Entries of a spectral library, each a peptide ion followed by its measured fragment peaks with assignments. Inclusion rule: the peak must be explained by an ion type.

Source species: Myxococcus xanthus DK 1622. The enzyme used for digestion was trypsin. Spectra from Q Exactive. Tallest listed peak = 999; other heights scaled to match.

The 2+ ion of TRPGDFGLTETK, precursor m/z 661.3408
101.11 (I=27) [imm K]
102.06 (I=134) [imm E]
129.10 (I=509) [y1-H2O]
129.11 (I=18) [imm R]
130.09 (I=275) [y1-NH3]
147.11 (I=543) [y1]
203.10 (I=46) [internal-TE-CO]
213.09 (I=62) [internal-TE-H2O]
230.15 (I=227) [y2-H2O]
231.10 (I=114) [internal-TE]
241.13 (I=492) [b2-NH3]
248.16 (I=999) [y2]
258.16 (I=349) [b2]
270.11 (I=17) [internal-PGD]
314.14 (I=19) [internal-TET-H2O]
332.15 (I=48) [internal-TET]
359.19 (I=168) [y3-H2O]
377.20 (I=76) [y3]
422.72 (I=28) [b8(2+)]
464.24 (I=98) [b9-H2O(2+)]
473.24 (I=80) [b9(2+)]
478.25 (I=136) [y4]
527.26 (I=440) [b5]
528.76 (I=71) [b10-H2O(2+)]
532.77 (I=84) [y10(2+)]
537.77 (I=20) [b10(2+)]
579.28 (I=24) [b11-H2O(2+)]
587.28 (I=20) [internal-PGDFGL]
588.29 (I=48) [b11(2+)]
591.33 (I=18) [y5]
648.36 (I=55) [y6]
652.33 (I=273) [prec-H2O(2+)]
674.32 (I=50) [b6]
731.35 (I=222) [b7]
795.42 (I=184) [y7]
816.43 (I=188) [a8]
844.43 (I=304) [b8]
917.48 (I=78) [a9]
927.47 (I=103) [b9-H2O]
945.48 (I=176) [b9]
1046.53 (I=270) [a10]
1064.53 (I=284) [y10]
1074.52 (I=651) [b10]
1147.57 (I=85) [a11]
1157.56 (I=61) [b11-H2O]
1175.57 (I=128) [b11]
Estimated probability: 99%

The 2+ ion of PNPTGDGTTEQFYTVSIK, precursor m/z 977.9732
136.08 (I=116) [imm Y]
147.11 (I=204) [y1]
171.11 (I=134) [internal-PT-CO]
173.13 (I=47) [internal-TV-CO]
184.11 (I=189) [a2]
195.08 (I=36) [b2-NH3]
199.11 (I=111) [internal-PT]
201.12 (I=118) [internal-TV]
212.10 (I=999) [b2]
238.12 (I=33) [internal-PTG-H2O]
256.13 (I=41) [internal-PTG]
260.20 (I=53) [y2]
347.23 (I=480) [y3]
371.16 (I=249) [internal-PTGD]
393.18 (I=122) [b4-NH3]
410.21 (I=38) [b4]
446.30 (I=154) [y4]
450.20 (I=33) [b5-NH3]
547.35 (I=236) [y5]
565.23 (I=38) [b6-NH3]
582.25 (I=92) [b6]
710.41 (I=193) [y6]
857.48 (I=156) [y7]
863.41 (I=150) [y16-H2O(2+)]
872.43 (I=808) [y16(2+)]
929.44 (I=37) [y17(2+)]
968.96 (I=97) [prec-H2O(2+)]
985.53 (I=196) [y8]
1098.47 (I=39) [b11]
1114.58 (I=165) [y9]
1215.62 (I=259) [y10]
1316.68 (I=107) [y11]
1373.69 (I=277) [y12]
1488.72 (I=117) [y13]
1545.75 (I=331) [y14]
1646.79 (I=123) [y15]
1743.83 (I=386) [y16]
Estimated probability: 99%

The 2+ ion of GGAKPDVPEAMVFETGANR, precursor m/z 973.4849
296.17 (I=83) [b4-H2O]
312.15 (I=160) [internal-PDV]
411.24 (I=39) [b5]
440.25 (I=64) [internal-KPDV]
518.27 (I=100) [y5]
526.26 (I=108) [b6]
527.25 (I=28) [b11(2+)]
597.34 (I=74) [a7]
625.33 (I=343) [b7]
647.31 (I=35) [y6]
661.32 (I=31) [y12(2+)]
794.38 (I=67) [y7]
816.89 (I=39) [y15(2+)]
880.94 (I=54) [y16(2+)]
893.44 (I=48) [y8]
1024.49 (I=46) [y9]
1095.53 (I=79) [y10]
1224.58 (I=32) [y11]
1321.62 (I=999) [y12]
1420.69 (I=194) [y13]
1535.72 (I=61) [y14]
1632.77 (I=898) [y15]
Estimated probability: 90%